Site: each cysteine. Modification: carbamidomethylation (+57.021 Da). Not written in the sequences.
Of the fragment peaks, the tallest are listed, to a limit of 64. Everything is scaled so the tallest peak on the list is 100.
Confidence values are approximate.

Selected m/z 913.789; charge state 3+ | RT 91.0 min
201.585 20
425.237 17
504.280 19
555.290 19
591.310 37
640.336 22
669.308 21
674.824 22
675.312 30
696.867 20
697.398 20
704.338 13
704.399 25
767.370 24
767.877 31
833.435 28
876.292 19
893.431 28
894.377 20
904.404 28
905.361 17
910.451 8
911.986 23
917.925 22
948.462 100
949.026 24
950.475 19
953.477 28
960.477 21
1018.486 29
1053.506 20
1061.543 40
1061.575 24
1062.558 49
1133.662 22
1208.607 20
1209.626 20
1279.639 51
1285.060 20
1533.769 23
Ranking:
* FSLAHASEFDELLAFLDELSELSR (high, 90%)
Formula: C124H187N29O41
Calculated monoisotopic mass: 2738.3439 Da
Bond coverage: 9 of 23
Fragment annotation:
504.280 → y4
591.310 → y5
704.399 → y6
833.435 → y7
948.462 → y8
1061.543 → y9
1208.607 → y10
1279.639 → y11
640.336 → y11++
696.867 → y12++
1018.486 → b18++

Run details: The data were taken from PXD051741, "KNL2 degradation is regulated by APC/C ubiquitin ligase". Sample: Arabidopsis thaliana. Recorded for this sample: extract: IgG bead affinity purification, in-gel tryptic digest. Proteins were cut into peptides with trypsin. Spectrometer: maXis.